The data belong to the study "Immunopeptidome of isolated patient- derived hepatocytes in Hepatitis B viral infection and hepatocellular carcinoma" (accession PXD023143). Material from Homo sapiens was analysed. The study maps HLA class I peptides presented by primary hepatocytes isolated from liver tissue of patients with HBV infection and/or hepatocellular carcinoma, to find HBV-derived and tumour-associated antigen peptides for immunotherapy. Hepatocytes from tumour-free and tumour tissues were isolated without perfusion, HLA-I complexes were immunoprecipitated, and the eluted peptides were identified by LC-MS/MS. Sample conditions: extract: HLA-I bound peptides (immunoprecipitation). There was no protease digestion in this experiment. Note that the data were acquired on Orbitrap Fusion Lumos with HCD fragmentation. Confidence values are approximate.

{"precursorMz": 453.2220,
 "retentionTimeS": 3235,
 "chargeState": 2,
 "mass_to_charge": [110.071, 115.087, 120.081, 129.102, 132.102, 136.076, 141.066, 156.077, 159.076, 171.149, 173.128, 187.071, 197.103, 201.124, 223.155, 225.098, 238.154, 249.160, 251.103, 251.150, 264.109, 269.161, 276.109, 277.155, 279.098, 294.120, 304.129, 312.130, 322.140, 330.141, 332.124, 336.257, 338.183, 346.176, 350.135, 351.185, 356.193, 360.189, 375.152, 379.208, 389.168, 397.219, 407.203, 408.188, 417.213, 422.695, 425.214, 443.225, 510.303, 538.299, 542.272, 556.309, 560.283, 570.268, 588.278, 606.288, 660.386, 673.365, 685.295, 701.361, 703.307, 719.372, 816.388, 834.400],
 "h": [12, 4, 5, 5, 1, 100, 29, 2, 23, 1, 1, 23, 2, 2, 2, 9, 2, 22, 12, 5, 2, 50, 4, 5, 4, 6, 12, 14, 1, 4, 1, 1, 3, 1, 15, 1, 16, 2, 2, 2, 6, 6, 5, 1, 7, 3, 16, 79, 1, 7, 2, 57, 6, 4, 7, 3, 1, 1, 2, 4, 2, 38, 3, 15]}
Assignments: y_1 +L (132.102), y_2 +H (269.161), y_3 +S (356.193), y_4 +S (443.225), y_5 +L (556.309), y_6 +Y (719.372), y_6++ (360.189), y_7 +D (834.400), b_2 +AD (187.071), b_3 +Y (350.135), y_2-H2O (251.150), y_3-H2O (338.183), y_4-H2O (425.214), y_5-H2O (538.299), y_6-H2O (701.361), y_6-H2O++ (351.185), y_7-H2O (816.388), b_3-H2O (332.124), a_2 (159.076), a_3 (322.140), LS-CO internal (173.128), SH-CO internal (197.103), LS internal (201.124), SH internal (225.098), YL-CO internal (249.160), DY-CO internal (251.103), YL internal (277.155), DY internal (279.098), SSH-H2O internal (294.120), SSH internal (312.130), H immonium (110.071), Y immonium (136.076)
Top candidate: ADYLSSHL [99%]
Modified residues: none | Formula: C40H60N10O14 | Precursor error: +0.4 ppm | Share of listed intensity explained: 80% | Cleavages seen: 7 of 7 | Species: Homo sapiens | Observed mass: 904.429 Da